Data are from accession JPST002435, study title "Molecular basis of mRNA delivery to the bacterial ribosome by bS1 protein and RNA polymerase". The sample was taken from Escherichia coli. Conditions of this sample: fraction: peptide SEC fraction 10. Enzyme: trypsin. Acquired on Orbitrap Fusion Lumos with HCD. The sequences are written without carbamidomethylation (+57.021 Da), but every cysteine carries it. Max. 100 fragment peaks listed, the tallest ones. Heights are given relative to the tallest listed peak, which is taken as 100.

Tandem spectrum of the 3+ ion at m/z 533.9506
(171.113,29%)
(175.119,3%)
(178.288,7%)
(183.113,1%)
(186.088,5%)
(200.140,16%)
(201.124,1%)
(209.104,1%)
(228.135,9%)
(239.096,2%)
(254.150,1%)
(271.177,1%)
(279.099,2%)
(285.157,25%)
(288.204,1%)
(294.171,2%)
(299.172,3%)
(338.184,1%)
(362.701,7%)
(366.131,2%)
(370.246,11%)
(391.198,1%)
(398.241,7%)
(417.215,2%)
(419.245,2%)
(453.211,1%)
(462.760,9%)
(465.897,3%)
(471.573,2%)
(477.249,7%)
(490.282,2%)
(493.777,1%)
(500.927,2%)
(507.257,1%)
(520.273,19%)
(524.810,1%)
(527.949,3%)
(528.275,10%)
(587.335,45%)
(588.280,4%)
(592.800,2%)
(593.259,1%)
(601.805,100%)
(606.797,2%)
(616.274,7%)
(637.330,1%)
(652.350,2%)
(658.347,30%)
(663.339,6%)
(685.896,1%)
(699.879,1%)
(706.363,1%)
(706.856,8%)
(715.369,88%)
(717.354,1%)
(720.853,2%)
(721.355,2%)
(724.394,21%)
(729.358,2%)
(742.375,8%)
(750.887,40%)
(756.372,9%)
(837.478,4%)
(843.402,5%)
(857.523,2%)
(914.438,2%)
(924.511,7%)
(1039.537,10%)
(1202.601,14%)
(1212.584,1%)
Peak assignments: y1 at 175.12, y2 at 288.20, y3 at 419.25, y4 at 490.28, y5 at 587.34, y5++ at 294.17, y6 at 724.39, y6++ at 362.70, y7 at 837.48, y8 at 924.51, y8++ at 462.76, y9 at 1039.54, y9++ at 520.27, y10 at 1202.60, y10++ at 601.81, y11++ at 658.35, y12++ at 715.37, y12+++ at 477.25, y13++ at 750.89, y13+++ at 500.93, b2 at 171.11, b3 at 285.16, b4 at 398.24, b9++ at 507.26, y2-NH3 at 271.18, y10-H2O++ at 592.80, y12-H2O++ at 706.36, y12-NH3++ at 706.86, y13-NH3++ at 742.38, a4 at 370.25, p-H2O+++ at 527.95, p-NH3+++ at 528.28, internal-SL-H2O at 183.11, internal-AN at 186.09, internal-NI-CO at 200.14, internal-SL at 201.12, internal-NI at 228.14, internal-YD at 279.10, internal-ANI at 299.17, internal-SLH at 338.18, internal-YDS at 366.13, internal-NIY at 391.20, internal-DSLH at 453.21
Proposed sequence: VANIYDSLHPAMLR
Reliability: 99%
Formula: C71H114N20O20S
Precursor error: +3.8 ppm
Intensity explained: 89%
Cleavages seen: 13 of 13
Protein: Phosphoenolpyruvate-dependent phosphotransferase system (ptsP, P37177)
Location: 636-649